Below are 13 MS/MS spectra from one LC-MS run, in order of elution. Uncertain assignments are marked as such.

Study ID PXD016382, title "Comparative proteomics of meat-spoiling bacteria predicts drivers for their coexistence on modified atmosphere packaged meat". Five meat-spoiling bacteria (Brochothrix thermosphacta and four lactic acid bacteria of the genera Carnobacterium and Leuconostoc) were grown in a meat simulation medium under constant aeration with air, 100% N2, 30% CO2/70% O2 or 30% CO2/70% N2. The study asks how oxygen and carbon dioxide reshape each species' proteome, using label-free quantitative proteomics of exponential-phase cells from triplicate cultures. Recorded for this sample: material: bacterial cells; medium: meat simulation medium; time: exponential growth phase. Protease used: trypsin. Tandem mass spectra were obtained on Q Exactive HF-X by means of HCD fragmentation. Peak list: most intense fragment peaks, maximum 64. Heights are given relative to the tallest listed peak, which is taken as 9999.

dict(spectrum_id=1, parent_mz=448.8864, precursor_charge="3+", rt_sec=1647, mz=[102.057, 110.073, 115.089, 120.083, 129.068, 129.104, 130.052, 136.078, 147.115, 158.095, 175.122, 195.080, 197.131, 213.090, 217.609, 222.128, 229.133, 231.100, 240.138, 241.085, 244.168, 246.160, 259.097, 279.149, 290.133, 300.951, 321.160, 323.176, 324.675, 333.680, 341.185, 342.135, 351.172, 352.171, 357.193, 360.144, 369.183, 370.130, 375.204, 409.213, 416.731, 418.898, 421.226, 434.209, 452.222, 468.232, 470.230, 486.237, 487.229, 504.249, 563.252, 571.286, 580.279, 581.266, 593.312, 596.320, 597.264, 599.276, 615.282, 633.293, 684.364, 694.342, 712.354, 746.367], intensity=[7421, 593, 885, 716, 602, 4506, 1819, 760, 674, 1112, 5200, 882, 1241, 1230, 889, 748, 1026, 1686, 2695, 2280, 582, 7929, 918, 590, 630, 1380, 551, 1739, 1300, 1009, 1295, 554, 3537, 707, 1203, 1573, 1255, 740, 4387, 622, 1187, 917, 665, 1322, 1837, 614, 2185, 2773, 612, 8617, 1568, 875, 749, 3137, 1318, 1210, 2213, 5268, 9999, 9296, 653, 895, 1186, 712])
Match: E(-h2o)KTEEIEEEAR, 50%; EKT(-h2o)EEIEEEAR, 35%; something else, 15%
Taxon: Brochothrix thermosphacta; Precursor neutral mass: 1343.637 Da
Fragment annotation under the best match: 102.06 = imm E | 158.10 = y1-NH3 | 175.12 = y1 | 213.09 = int. TE-H2O | 222.13 = b2-H2O | 229.13 = y2-NH3 | 231.10 = int. TE | 240.14 = b2 | 241.09 = int. EE-H2O | 246.16 = y2 | 259.10 = int. EE | 323.18 = b3-H2O | 341.19 = b3 | 342.14 = int. TEE-H2O | 357.19 = y3-H2O | 360.14 = int. TEE | 375.20 = y3 | 452.22 = b4-H2O | 470.23 = b4 | 486.24 = y4-H2O | 504.25 = y4 | 581.27 = b5-H2O | 599.28 = b5 | 615.28 = y5-H2O | 633.29 = y5 | 684.36 = a6 | 712.35 = b6

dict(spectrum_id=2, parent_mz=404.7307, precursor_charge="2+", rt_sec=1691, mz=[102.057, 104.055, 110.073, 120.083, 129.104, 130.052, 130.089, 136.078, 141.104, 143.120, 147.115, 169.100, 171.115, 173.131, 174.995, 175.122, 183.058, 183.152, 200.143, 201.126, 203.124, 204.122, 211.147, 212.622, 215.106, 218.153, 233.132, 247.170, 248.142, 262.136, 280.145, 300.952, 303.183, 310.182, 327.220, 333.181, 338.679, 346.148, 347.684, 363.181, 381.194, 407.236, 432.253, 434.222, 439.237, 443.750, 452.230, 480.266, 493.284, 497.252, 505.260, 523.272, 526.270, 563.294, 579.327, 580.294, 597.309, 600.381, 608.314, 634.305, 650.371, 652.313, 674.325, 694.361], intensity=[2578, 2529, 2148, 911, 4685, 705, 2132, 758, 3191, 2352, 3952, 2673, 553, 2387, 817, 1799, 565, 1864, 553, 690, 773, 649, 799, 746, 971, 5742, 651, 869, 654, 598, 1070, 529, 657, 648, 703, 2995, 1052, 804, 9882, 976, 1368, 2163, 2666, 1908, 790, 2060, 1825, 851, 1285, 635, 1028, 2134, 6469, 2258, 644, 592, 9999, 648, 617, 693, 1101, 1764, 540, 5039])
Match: LPASTYR with an M+1 precursor, 98%
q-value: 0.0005; Taxon: Brochothrix thermosphacta; Precursor neutral mass: 807.447 Da (M+1 peak)
Fragment annotation: 136.08 = imm Y | 175.12 = y1 | 183.15 = a2 | 211.15 = b2 | 338.68 = y6-H2O 2+ | 347.68 = y6 2+ | 439.24 = y3 | 526.27 = y4 | 597.31 = y5 | 694.36 = y6

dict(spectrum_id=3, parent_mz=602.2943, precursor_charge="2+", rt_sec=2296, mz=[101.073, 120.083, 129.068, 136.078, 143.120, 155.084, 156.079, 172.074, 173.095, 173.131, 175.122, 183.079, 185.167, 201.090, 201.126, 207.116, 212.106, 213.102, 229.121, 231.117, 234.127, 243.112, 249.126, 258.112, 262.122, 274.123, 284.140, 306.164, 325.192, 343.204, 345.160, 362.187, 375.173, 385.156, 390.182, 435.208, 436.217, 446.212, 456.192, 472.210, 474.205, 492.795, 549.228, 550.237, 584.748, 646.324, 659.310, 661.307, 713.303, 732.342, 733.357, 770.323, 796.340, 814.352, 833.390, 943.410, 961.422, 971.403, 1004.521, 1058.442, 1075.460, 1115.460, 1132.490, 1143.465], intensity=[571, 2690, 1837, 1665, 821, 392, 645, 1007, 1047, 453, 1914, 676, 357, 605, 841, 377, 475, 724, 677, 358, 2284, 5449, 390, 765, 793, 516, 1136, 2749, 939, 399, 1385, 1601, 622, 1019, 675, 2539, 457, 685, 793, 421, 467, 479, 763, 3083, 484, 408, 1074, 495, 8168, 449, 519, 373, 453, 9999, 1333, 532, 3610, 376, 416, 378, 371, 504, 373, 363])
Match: EAGITADYVAGH, 90%
Error: +14.3 ppm; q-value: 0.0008; Taxon: Brochothrix thermosphacta; Precursor neutral mass: 1202.574 Da
Fragment annotation: 136.08 = imm Y | 156.08 = y1 | 173.10 = a2 | 183.08 = b2-H2O | 201.09 = b2 | 213.10 = y2 | 258.11 = b3 | 284.14 = y3 | 661.31 = y6 | 732.34 = y7 | 833.39 = y8

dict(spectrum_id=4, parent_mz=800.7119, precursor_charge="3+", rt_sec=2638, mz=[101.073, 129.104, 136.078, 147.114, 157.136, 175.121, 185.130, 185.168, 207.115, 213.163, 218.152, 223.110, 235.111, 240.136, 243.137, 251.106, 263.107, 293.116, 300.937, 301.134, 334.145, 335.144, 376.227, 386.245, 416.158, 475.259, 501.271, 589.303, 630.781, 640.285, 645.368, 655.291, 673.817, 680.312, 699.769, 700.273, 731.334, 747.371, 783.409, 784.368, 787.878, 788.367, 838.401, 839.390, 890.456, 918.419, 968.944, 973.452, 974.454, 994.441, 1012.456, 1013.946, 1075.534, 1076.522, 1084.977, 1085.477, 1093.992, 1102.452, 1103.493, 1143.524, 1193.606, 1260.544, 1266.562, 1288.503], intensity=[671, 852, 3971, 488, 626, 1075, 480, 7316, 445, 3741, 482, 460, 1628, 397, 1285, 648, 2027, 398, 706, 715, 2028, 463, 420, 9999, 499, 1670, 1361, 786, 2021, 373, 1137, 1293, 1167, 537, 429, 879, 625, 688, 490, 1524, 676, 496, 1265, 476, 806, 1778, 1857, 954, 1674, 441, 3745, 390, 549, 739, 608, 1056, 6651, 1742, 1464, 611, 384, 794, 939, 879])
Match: LVYSTC(cam)TIDEDENRNVWER with an M+1 precursor, 99%
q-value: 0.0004; Precursor neutral mass: 2399.114 Da (M+1 peak)
Fragment annotation: 136.08 = imm Y | 175.12 = y1 | 185.17 = a2 | 213.16 = b2 | 223.11 = int. YS-CO | 251.11 = int. YS | 376.23 = b3 | 673.82 = y10 2+ | 731.33 = y11 2+ | 787.88 = y12 2+ | 838.40 = y13 2+ | 918.42 = y14 2+ | 968.94 = y15 2+ | 1012.46 = y16 2+ | 1084.98 = y17-H2O 2+ | 1085.48 = y17-NH3 2+ | 1093.99 = y17 2+ | 1143.52 = y18 2+

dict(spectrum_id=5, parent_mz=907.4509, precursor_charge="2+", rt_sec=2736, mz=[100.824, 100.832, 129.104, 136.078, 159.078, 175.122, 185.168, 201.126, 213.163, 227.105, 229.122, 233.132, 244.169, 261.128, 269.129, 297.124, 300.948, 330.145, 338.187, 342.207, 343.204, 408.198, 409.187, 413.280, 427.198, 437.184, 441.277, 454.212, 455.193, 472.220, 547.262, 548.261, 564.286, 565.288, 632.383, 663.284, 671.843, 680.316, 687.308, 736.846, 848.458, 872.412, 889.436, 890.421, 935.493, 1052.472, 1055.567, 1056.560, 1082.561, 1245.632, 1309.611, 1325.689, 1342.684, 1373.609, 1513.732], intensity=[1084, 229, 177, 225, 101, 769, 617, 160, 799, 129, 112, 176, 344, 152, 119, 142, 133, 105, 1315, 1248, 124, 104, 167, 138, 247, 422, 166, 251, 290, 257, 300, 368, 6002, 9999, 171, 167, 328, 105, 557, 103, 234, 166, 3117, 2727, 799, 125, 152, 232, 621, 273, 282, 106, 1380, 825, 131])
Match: AAGTGNPYFSTDTTAALR, 90%
Error: +12.7 ppm; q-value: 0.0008; Taxon: Brochothrix thermosphacta; Precursor neutral mass: 1812.887 Da
Fragment annotation: 136.08 = imm Y | 175.12 = y1 | 454.21 = b6-H2O | 455.19 = b6-NH3 | 472.22 = b6 | 632.38 = y6 | 671.84 = y12 2+ | 848.46 = y8 | 935.49 = y9 | 1082.56 = y10 | 1245.63 = y11 | 1342.68 = y12 | 1513.73 = y14

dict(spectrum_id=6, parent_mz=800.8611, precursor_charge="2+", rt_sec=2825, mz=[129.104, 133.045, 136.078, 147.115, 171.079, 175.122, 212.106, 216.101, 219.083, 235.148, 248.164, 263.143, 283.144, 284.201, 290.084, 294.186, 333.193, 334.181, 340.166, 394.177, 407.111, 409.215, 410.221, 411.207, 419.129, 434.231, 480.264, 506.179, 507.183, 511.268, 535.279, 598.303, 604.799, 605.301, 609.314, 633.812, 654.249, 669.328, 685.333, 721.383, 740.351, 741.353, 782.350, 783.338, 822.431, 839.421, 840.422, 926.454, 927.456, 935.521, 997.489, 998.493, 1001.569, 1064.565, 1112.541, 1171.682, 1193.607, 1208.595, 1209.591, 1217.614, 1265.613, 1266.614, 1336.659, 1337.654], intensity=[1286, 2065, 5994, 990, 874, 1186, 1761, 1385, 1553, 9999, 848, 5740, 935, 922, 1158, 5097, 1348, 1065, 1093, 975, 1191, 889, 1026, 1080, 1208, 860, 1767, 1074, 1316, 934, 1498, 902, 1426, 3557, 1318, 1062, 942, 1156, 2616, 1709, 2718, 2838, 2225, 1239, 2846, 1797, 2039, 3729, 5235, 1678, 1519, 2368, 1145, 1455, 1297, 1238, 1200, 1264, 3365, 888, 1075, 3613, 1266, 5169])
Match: DMC(cam)EELTSVTGETK with an M+1 precursor, 90%
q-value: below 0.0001; Taxon: Brochothrix thermosphacta; Precursor neutral mass: 1599.708 Da (M+1 peak)
Fragment annotation: 129.10 = y1-H2O | 133.05 = imm C(cam) | 147.12 = y1 | 219.08 = a2 | 248.16 = y2 | 407.11 = b3 | 434.23 = y4 | 535.28 = y5 | 721.38 = y7 | 822.43 = y8 | 935.52 = y9 | 1064.57 = y10 | 1193.61 = y11

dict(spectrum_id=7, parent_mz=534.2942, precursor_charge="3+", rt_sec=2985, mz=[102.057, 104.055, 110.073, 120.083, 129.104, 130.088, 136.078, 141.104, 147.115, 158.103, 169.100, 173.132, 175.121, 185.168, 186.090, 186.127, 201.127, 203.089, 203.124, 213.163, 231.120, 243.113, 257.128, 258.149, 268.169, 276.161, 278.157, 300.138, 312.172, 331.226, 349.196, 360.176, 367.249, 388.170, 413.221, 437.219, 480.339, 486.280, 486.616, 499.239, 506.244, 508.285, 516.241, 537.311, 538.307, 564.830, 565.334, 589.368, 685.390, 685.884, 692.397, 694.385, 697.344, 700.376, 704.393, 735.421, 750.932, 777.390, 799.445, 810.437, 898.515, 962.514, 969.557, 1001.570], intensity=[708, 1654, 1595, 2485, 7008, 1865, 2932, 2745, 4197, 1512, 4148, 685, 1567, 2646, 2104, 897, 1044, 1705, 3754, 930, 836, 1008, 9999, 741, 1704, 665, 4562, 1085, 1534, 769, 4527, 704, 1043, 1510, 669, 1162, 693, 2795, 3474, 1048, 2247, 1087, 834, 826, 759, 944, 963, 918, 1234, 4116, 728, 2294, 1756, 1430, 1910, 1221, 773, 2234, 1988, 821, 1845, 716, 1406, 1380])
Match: MVNQIIVDELN(deam)RR, 60%; something else, 40%
Precursor neutral mass: 1599.861 Da
Fragment annotation: 102.06 = imm E | 104.06 = imm M | 175.12 = y1 | 203.12 = a2 | 231.12 = b2 | 331.23 = y2 | 508.29 = y8 2+ | 564.83 = y9 2+ | 565.33 = y9 2+ iso1 | 685.88 = y11 2+ | 735.42 = y12 2+

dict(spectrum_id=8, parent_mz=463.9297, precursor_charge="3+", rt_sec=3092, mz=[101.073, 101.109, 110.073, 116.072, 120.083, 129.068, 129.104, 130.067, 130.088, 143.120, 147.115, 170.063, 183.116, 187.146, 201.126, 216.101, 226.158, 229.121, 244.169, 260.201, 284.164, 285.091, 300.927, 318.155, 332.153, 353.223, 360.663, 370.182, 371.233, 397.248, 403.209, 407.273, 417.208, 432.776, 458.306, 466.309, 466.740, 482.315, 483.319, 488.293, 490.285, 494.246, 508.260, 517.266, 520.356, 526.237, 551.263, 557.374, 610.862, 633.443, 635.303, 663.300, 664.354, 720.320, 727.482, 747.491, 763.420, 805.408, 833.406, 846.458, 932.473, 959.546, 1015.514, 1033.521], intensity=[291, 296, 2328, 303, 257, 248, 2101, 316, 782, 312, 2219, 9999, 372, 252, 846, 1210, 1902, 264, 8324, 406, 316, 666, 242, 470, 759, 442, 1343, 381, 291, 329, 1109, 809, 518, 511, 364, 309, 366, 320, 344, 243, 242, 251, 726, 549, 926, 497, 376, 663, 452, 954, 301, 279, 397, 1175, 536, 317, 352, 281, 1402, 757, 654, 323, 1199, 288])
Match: not identified
Precursor neutral mass: 1388.767 Da

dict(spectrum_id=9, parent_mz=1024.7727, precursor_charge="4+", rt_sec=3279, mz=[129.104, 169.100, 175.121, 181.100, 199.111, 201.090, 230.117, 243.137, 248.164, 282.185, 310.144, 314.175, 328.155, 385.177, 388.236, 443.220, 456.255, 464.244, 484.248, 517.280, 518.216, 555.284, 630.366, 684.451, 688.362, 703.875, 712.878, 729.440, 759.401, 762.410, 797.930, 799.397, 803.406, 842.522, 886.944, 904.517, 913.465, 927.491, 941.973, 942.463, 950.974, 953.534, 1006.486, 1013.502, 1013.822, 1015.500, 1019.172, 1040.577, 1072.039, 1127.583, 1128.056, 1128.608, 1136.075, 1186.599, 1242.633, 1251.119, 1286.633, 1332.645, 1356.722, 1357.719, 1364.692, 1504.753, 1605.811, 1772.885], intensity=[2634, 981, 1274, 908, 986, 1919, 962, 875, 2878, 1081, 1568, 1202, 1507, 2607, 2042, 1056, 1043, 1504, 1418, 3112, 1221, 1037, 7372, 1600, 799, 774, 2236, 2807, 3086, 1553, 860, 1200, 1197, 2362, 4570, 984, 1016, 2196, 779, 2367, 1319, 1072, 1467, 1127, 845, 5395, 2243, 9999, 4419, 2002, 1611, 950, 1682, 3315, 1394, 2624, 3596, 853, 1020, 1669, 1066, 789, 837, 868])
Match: KLPMSMAPALPTEGVAETQLEQPTEITSHSVEEVTDTK with an M+1 precursor, 90%
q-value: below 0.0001; Taxon: Brochothrix thermosphacta; Precursor neutral mass: 4095.062 Da (M+1 peak)
Fragment annotation: 129.10 = y1-H2O | 169.10 = int. AP | 181.10 = int. PT-H2O | 199.11 = int. PT | 201.09 = int. AE | 230.12 = int. TQ | 243.14 = int. LE | 248.16 = y2 | 282.19 = int. PAL | 310.14 = int. PTE-H2O | 328.16 = int. PTE | 385.18 = int. PTEG | 464.24 = y4 | 484.25 = int. PTEGV | 518.22 = int. PMSMA | 555.28 = int. PTEGVA | 688.36 = b6 | 703.88 = b14-H2O 2+ | 712.88 = b14 2+ | 759.40 = b7 | 762.41 = b15 2+ | 797.93 = b16 2+ | 886.94 = y16 2+ | 927.49 = b9 | 941.97 = y17-H2O 2+ | 942.46 = y17-NH3 2+ | 950.97 = y17 2+ | 1006.49 = y18-H2O 2+ | 1015.50 = y18 2+ | 1019.17 = y28 3+ | 1040.58 = b10 | 1072.04 = y19 2+ | 1136.08 = y20 2+ | 1186.60 = y21 2+ | 1251.12 = y22 2+ | 1286.63 = y23 2+ | 1332.65 = y12 | 1364.69 = y25 2+ | 1772.89 = y16

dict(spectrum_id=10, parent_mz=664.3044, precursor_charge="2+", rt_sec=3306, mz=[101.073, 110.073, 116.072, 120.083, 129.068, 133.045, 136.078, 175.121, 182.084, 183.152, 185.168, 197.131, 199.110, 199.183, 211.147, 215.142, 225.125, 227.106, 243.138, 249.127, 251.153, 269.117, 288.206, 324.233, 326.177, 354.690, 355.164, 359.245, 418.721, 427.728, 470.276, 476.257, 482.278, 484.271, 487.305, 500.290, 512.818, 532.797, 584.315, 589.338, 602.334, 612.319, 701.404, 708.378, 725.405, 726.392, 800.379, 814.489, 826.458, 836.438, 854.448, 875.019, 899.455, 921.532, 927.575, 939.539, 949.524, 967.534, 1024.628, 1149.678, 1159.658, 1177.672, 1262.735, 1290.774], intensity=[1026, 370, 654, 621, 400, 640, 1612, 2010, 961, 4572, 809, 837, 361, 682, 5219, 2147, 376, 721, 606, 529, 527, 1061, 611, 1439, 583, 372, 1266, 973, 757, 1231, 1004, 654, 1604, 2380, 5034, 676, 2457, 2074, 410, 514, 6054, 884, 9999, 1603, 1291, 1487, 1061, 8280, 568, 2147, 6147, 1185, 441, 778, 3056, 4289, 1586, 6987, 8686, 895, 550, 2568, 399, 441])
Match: HLFWTDVC(cam)SY, 60%; something else, 40%
Precursor neutral mass: 1326.594 Da
Fragment annotation: 110.07 = imm H | 120.08 = imm F | 133.05 = imm C(cam) | 136.08 = imm Y | 182.08 = y1 | 251.15 = b2 | 269.12 = y2 | 584.32 = b4 | 800.38 = b6 | 899.46 = b7

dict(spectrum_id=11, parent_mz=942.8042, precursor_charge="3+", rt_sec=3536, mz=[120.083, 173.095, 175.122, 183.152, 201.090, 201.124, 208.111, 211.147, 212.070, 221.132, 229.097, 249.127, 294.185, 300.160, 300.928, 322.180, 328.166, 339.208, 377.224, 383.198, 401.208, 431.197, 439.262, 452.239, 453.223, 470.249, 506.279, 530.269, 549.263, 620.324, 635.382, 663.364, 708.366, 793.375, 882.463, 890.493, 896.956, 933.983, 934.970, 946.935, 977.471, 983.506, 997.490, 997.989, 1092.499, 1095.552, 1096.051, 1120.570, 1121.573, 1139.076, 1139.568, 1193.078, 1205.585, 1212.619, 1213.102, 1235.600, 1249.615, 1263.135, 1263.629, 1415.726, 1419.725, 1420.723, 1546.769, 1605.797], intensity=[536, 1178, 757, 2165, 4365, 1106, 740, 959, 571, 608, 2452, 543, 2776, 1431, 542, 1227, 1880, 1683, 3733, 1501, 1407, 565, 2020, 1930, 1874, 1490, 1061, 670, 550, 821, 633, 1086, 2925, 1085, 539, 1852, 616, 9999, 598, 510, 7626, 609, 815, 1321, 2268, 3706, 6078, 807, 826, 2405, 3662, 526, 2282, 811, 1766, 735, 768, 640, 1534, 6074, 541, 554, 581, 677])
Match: AEVTFSPVSDSVWALDHTYVNPAYR with an M+2 precursor, 99%
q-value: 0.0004; Taxon: Brochothrix thermosphacta; Precursor neutral mass: 2825.391 Da (M+2 peak)
Fragment annotation: 120.08 = imm F | 173.10 = a2 | 175.12 = y1 | 201.09 = b2 | 300.16 = b3 | 383.20 = b4-H2O | 401.21 = b4 | 506.28 = y4 | 530.27 = b5-H2O | 620.32 = y5 | 882.46 = y7 | 983.51 = y8 | 997.49 = y17 2+ | 997.99 = y17 2+ iso1 | 1095.55 = y19 2+ | 1096.05 = y19 2+ iso1 | 1120.57 = y9 | 1121.57 = y9 iso1 | 1139.08 = y20 2+ | 1139.57 = y20 2+ iso1 | 1235.60 = y10 | 1263.14 = y22 2+ | 1263.63 = y22 2+ iso1 | 1419.73 = y12 | 1420.72 = y12 iso1 | 1605.80 = y13

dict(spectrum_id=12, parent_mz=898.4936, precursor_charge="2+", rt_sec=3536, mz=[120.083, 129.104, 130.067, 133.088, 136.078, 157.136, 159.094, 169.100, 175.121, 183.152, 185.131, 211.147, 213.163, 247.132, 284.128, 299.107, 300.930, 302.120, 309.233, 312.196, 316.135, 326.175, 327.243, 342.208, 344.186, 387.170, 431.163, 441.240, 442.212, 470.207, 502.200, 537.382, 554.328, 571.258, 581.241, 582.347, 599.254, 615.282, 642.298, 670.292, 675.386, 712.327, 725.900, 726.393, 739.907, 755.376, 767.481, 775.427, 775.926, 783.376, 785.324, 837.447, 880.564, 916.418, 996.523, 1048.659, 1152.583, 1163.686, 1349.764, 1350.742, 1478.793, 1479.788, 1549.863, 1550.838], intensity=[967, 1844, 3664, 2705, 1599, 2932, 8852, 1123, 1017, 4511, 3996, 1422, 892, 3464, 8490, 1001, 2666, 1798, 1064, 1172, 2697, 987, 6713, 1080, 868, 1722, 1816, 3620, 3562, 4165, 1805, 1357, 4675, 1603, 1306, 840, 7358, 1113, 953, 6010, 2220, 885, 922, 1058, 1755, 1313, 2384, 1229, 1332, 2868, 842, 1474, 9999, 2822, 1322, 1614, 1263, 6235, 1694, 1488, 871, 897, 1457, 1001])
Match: KVVPITEIPADWEALD, 99%
Error: +18.0 ppm; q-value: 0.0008; Taxon: Brochothrix thermosphacta; Precursor neutral mass: 1794.973 Da
Fragment annotation: 159.09 = imm W | 211.15 = b2-NH3 | 247.13 = y2 | 284.13 = int. PAD | 309.23 = b3-H2O | 312.20 = int. PIT | 326.18 = int. ITE-H2O | 327.24 = b3 | 344.19 = int. ITE | 387.17 = int. WEA | 431.16 = int. DWE | 441.24 = int. PITE | 470.21 = int. PADW | 502.20 = int. ADWE | 537.38 = b5 | 554.33 = int. PITEI | 582.35 = b11 2+ | 599.25 = int. PADWE | 615.28 = y5-H2O | 670.29 = int. PADWEA | 675.39 = b12 2+ | 739.91 = b13 2+ | 767.48 = b7 | 775.43 = b14 2+ | 775.93 = b14 2+ iso1 | 880.56 = b8 | 916.42 = y8 | 1048.66 = b10 | 1163.69 = b11 | 1349.76 = b12 | 1478.79 = b13 | 1479.79 = b13 iso1 | 1549.86 = b14

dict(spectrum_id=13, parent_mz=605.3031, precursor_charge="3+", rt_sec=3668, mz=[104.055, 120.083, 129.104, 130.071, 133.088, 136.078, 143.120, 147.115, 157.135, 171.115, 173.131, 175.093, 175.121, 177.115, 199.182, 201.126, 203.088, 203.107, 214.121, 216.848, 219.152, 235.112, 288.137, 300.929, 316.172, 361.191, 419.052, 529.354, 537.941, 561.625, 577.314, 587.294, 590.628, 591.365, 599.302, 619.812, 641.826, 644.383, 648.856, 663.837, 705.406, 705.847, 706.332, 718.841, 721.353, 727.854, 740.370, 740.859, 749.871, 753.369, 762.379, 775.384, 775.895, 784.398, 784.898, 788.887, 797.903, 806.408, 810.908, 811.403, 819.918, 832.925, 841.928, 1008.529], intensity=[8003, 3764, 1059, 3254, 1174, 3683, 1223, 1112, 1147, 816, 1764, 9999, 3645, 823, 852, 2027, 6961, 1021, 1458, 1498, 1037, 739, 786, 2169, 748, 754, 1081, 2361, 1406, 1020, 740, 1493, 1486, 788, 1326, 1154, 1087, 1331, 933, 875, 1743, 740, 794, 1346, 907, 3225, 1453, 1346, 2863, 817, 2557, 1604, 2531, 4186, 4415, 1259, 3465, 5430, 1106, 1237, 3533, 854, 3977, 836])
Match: MALGDLTTVTEDLQIR and a calcium ion in place of two protons (+37.947 Da), position not fixed by the fragments, 40%; something else, 60%
Precursor neutral mass: 1812.887 Da
Fragment annotation: 104.06 = imm M | 175.09 = a2 | 175.12 = y1 | 203.09 = b2 | 316.17 = b3 | 529.35 = y4 | 537.94 = y14 3+ | 561.63 = y15 3+ | 599.30 = parent-H2O 3+ | 644.38 = y5 | 721.35 = y12 2+ | 740.86 = y13-H2O 2+ | 749.87 = y13 2+ | 797.90 = y14-NH3 2+ | 806.41 = y14 2+ | 832.93 = y15-H2O 2+ | 841.93 = y15 2+